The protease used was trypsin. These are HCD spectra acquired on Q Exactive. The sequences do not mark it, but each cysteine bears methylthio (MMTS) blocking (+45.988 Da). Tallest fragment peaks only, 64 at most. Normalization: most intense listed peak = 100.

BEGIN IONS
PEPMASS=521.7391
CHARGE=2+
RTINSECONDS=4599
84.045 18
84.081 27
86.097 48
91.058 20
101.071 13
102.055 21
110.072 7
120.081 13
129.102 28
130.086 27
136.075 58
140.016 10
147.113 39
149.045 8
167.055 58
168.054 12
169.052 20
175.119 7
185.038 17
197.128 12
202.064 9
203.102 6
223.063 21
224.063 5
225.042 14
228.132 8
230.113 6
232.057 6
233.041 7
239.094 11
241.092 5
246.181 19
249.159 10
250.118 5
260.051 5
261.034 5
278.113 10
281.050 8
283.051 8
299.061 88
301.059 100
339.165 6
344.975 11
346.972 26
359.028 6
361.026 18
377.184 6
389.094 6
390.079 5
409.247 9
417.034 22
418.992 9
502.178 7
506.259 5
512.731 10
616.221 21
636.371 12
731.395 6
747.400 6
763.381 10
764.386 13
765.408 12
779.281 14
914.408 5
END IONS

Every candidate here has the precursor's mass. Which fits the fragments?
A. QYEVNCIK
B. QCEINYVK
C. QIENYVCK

Best fit: B
b and y ions matched in the spectrum: 2 for A, 6 for B and 2 for C.

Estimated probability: 0.99
Marked peaks:
E-H2O immonium	84.05
K-NH3 immonium	84.08
L/I immonium	86.10
a1	101.07
E immonium	102.06
y1-H2O	129.10
y1-NH3	130.09
Y immonium	136.08
y1	147.11
y2	246.18
b2-H2O	260.05
b2-NH3	261.03
internal NYV	377.18
b3-H2O	389.09
b3-NH3	390.08
y3	409.25
b4-H2O	502.18
y4-NH3	506.26
parent-H2O^2	512.73
b5-H2O	616.22
y5	636.37
y6-H2O	747.40
y6	765.41
b6-H2O	779.28
y7	914.41